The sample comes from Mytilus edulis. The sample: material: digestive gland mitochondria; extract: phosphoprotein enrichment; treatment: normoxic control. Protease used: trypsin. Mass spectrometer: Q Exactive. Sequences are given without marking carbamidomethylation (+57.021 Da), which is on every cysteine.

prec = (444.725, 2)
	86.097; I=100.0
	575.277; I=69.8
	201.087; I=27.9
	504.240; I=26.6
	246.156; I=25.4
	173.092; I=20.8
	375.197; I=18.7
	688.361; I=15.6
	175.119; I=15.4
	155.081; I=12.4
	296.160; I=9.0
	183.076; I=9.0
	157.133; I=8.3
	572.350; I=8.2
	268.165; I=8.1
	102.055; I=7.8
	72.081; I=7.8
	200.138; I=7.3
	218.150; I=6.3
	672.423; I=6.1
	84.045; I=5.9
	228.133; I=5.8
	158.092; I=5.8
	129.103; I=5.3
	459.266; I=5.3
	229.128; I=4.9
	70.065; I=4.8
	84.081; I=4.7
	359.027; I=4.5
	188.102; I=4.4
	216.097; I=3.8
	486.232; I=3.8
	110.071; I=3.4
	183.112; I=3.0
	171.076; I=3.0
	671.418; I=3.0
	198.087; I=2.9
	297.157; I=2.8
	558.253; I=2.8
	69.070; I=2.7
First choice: EAIAEEAR
Posterior probability: 0.99
Alternatives: none
Monoisotopic mass: 887.4349 Da | Intensity explained: 75% | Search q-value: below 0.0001 | Protein match: FLOT (MEDL_56872, A0A8S3UFP1) | Protein's organism: Mytilus edulis | Observed mass: 887.435 Da | Residues the ladder does not order: E1-A2
Assigned peaks: y1 (175.119) | y2 (246.156) | y3 (375.197) | y4 (504.240) | y5 (575.277) | y6 (688.361) | b2 (201.087) | y1-NH3 (158.092) | y2-NH3 (229.128) | y4-H2O (486.232) | y5-NH3 (558.253) | b2-H2O (183.076) | b3-H2O (296.160) | a1 (102.055) | a2 (173.092) | imm. E-H2O (84.045) | imm. L/I (86.097)